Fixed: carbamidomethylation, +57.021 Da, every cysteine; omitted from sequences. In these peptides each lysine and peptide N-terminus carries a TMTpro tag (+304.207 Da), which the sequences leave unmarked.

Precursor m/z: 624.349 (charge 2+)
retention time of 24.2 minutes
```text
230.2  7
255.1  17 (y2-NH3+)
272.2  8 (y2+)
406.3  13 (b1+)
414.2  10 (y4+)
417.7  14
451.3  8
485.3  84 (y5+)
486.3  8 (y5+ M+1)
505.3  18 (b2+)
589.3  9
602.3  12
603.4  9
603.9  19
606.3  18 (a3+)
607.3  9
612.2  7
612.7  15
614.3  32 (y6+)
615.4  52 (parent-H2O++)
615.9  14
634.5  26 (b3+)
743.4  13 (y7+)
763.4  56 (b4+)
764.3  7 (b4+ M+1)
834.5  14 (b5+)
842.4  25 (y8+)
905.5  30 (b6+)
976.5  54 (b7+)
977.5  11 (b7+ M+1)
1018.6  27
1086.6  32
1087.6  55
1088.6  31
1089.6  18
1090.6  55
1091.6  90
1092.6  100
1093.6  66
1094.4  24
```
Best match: TVEEAAAPR (0.99)
Elemental formula: C47[13C]7H91N13[15N]2O18
Calculated mass: 1246.6842 Da
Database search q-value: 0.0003
Organism: Homo sapiens
Measured neutral mass: 1246.683 Da
Residues whose order the peaks leave open: P8-R9

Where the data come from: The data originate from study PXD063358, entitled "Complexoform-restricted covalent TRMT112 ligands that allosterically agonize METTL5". Material from Homo sapiens was analysed. Recorded for this sample: strain: Ramos; material: cells; extract: streptavidin enrichment of probe-labelled proteins (protein-directed ABPP); method: TMT multiplex, MS3, Orbitrap; multiplexed conditions: DMSO or competitors FWG-1A, FWG-1B, FWG-2A, FWG-2B (50 µM, 3 h) followed by alkyne probes FWG-3A, FWG-3B, FWG-4A, FWG-4B (10 µM, 1 h); fraction: 03. Peptides were produced with trypsin as the protease. Which fragmentation method? CID. Fragments were measured at unit resolution, so match them within 0.5 m/z.